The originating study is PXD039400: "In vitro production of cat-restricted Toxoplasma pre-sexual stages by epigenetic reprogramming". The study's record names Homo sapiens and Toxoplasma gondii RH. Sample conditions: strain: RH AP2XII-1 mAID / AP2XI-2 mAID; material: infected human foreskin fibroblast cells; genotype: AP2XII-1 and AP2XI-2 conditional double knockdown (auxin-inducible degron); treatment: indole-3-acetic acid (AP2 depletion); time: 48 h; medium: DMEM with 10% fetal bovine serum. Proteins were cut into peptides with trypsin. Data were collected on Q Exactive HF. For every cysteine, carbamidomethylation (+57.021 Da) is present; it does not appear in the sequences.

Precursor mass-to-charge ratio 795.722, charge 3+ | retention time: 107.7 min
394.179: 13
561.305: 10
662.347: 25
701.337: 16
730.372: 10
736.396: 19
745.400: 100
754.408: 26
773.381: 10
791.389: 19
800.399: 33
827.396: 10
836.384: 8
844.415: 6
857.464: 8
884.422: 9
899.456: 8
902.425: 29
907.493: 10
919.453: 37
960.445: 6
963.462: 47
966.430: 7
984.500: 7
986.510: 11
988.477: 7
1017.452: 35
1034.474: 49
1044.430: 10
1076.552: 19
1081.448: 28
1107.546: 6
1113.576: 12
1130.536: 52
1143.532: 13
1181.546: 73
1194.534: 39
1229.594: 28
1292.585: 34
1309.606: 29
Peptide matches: {"M(ox)AKPQEVYIQFDQETGEVTR": "almost certain, 99%"}
Monoisotopic mass: 2384.1318 Da
Share of listed intensity explained: 53%
Backbone bonds with an ion: 10 of 19
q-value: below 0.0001
Protein's organism: Toxoplasma gondii
Observed mass: 2384.144 Da
Ions assigned:
394.179: 13 <?>
561.305: 10 <y5+>
662.347: 25 <y6+>
701.337: 16 <b6+>
730.372: 10 <?>
736.396: 19 <b7-CH4SO+>
745.400: 100 <?>
754.408: 26 <?>
773.381: 10 <y7-H2O+>
791.389: 19 <y7+>
800.399: 33 <b7+>
827.396: 10 <?>
836.384: 8 <?>
844.415: 6 <?>
857.464: 8 <?>
884.422: 9 <?>
899.456: 8 <?>
902.425: 29 <y8-NH3+>
907.493: 10 <?>
919.453: 37 <y8+>
960.445: 6 <?>
963.462: 47 <b8+>
966.430: 7 <?>
984.500: 7 <?>
986.510: 11 <?>
988.477: 7 <?>
1017.452: 35 <y9-NH3+>
1034.474: 49 <y9+>
1044.430: 10 <?>
1076.552: 19 <b9+>
1081.448: 28 <?>
1107.546: 6 <?>
1113.576: 12 <?>
1130.536: 52 <?>
1143.532: 13 <?>
1181.546: 73 <y10+>
1194.534: 39 <?>
1229.594: 28 <?>
1292.585: 34 <y11-NH3+>
1309.606: 29 <y11+>